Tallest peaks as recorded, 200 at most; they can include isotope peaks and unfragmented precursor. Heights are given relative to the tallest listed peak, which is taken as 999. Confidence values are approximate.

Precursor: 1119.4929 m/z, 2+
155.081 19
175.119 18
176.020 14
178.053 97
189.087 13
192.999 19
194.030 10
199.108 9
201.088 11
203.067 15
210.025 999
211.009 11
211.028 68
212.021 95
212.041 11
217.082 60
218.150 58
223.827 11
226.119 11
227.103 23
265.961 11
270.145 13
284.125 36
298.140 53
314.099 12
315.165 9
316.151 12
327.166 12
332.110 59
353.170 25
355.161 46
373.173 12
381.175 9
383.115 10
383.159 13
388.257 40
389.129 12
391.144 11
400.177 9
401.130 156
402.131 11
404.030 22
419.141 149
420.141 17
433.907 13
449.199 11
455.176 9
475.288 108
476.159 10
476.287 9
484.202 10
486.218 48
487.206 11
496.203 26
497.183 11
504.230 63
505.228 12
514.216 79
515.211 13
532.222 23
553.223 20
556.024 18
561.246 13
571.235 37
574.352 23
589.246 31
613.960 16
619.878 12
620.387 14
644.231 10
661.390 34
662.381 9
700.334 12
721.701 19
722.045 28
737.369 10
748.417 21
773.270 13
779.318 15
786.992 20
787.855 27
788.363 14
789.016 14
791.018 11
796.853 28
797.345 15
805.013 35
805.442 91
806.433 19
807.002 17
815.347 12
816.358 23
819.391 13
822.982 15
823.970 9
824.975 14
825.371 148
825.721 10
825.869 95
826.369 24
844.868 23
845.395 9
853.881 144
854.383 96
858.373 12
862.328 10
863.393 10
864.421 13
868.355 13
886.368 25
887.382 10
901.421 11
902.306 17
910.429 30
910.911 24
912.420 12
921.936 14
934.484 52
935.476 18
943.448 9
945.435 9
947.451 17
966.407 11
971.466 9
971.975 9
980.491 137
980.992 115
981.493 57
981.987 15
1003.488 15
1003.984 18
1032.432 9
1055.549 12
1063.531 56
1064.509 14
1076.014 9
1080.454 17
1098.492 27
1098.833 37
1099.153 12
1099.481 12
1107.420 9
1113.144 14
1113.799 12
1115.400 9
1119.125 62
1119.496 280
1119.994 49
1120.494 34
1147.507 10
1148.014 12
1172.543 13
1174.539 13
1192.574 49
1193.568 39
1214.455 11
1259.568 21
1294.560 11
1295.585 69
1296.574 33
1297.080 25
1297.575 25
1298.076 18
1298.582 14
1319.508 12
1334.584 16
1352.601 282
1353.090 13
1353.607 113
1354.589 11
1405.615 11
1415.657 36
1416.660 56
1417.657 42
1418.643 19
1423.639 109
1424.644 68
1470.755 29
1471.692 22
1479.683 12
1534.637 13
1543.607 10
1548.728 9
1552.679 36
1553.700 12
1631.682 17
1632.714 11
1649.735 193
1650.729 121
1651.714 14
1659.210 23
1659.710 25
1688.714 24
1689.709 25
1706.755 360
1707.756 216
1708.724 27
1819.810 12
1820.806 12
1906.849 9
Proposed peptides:
1) SEDSIGPEAGCEEEGSSVSGLAK (99%)
Mods: none
Elemental formula: C89H144N24O41S
Calculated mass: 2236.9642 Da
Explained intensity: 53%
Source protein: Clustered mitochondria protein homolog (Cluh, Q5SW19)
Location: 655-677
Organism: Mus musculus
Observed mass: 2236.971 Da
Order not fixed by the main ion series: S1-E2, G20-L21, A22-K23
Ions assigned: internal GP at 155.081; a2 at 189.087; internal PE-CO at 199.108; internal EA at 201.088; internal DS at 203.067; b2 at 217.082; y2 at 218.150; internal PE at 227.103; internal GPE at 284.125; internal PEA at 298.140; b3-H2O at 314.099; internal DSI at 316.151; b3 at 332.110; internal GPEA at 355.161; internal DSIG at 373.173; y4 at 388.257; a4 at 391.144; b4-H2O at 401.130; b4-H2O 13C at 402.131; b4 at 419.141; b4 13C at 420.141; y5 at 475.288; y5 13C at 476.287; a5 at 504.230; a5 13C at 505.228; b5-H2O at 514.216; b5 at 532.222; b6-H2O at 571.235; y6 at 574.352; b6 at 589.246; y7 at 661.390; y8 at 748.417; y9 at 805.442; b8 at 815.347; y17-H2O^2 at 816.358; y17^2 at 825.371; y17^2 13C at 825.869; y17^2 13C2 at 826.369; y18^2 at 853.881; y18^2 13C at 854.383; y19-H2O^2 at 901.421; y19^2 at 910.429; y10 at 934.484; y20-NH3^2 at 945.435; y11 at 1063.531; p^2 at 1119.496; p^2 13C at 1119.994; p^2 13C2 at 1120.494; y12 at 1192.574; y12 13C at 1193.568; y13 at 1295.585; y14-H2O at 1334.584; y14 at 1352.601; y14 13C at 1353.607; y15-H2O at 1405.615; y15 at 1423.639; y15 13C at 1424.644; y16 at 1552.679; y17-NH3 at 1632.714; y17 at 1649.735; y17 13C at 1650.729; y18 at 1706.755; y18 13C at 1707.756

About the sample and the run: Species in the dataset: Homo sapiens and Mus musculus. Digested with trypsin. The instrument was Q Exactive.